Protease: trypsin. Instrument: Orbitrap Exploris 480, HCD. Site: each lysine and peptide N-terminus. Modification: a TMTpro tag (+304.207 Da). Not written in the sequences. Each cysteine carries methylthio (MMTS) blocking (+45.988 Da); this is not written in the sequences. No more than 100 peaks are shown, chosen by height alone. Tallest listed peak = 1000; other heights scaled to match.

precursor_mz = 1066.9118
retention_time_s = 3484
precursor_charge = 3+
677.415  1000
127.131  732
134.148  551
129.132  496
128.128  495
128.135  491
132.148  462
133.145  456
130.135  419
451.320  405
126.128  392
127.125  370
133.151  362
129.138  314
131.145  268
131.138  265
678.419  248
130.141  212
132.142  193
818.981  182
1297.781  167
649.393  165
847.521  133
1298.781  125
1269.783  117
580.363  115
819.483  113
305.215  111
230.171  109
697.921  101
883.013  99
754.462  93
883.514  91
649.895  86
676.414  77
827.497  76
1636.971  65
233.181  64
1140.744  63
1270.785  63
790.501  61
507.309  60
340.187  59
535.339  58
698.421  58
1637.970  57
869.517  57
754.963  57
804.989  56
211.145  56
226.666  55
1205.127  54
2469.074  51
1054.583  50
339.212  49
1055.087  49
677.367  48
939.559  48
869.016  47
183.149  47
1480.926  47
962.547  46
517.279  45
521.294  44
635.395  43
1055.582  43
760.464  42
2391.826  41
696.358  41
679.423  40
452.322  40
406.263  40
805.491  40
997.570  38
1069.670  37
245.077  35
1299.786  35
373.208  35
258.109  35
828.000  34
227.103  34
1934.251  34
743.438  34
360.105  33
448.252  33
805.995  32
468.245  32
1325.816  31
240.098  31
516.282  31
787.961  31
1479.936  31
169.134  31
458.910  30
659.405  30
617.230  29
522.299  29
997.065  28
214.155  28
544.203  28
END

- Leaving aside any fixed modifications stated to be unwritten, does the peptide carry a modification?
  No, nothing to report.

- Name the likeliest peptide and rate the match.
  1) TTPRPVIVEPLEQLDDEDGLPEK (99%)

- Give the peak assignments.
  - y1, 451.320
- y2, 580.363
- y3, 677.415
- y3++, 339.212
- y4, 790.501
- y5, 847.521
- y6, 962.547
- b1, 406.263
- b2, 507.309
- b4, 760.464
- b7, 1069.670
- b7++, 535.339
- b9, 1297.781
- b9++, 649.393
- b10++, 697.921
- b11++, 754.462
- b12, 1636.971
- b12++, 818.981
- b13++, 883.013
- b14++, 939.559
- b15++, 997.065
- b16++, 1054.583
- b19++, 1205.127
- y3-H2O, 659.405
- b4-NH3, 743.438
- a9, 1269.783
- internal PL-CO, 183.149
- internal PL, 211.145
- internal EP, 227.103
- internal EQ-H2O, 240.098
- internal DE, 245.077
- internal EQ, 258.109
- internal EPL, 340.187
- internal DDE, 360.105
- internal PLEQ, 468.245
- internal PLEQLD, 696.358
- whole tag, 305.215
- reporter, 126.128
- reporter, 127.125
- reporter, 127.131
- reporter, 128.128
- reporter, 128.135
- reporter, 129.132
- reporter, 129.138
- reporter, 130.135
- reporter, 130.141
- reporter, 131.138
- reporter, 131.145
- reporter, 132.142
- reporter, 132.148
- reporter, 133.145
- reporter, 133.151
- reporter, 134.148
- y1 isotope, 452.322
- b9++ isotope, 649.895
- y3 isotope, 678.419
- y3 2nd isotope, 679.423
- b10++ isotope, 698.421
- b11++ isotope, 754.963
- b12++ isotope, 819.483
- b13++ isotope, 883.514
- b15++ isotope, 997.570
- b16++ isotope, 1055.087
- b16++ 2nd isotope, 1055.582
- a9 isotope, 1270.785
- b9 isotope, 1298.781
- b9 2nd isotope, 1299.786
- b12 isotope, 1637.970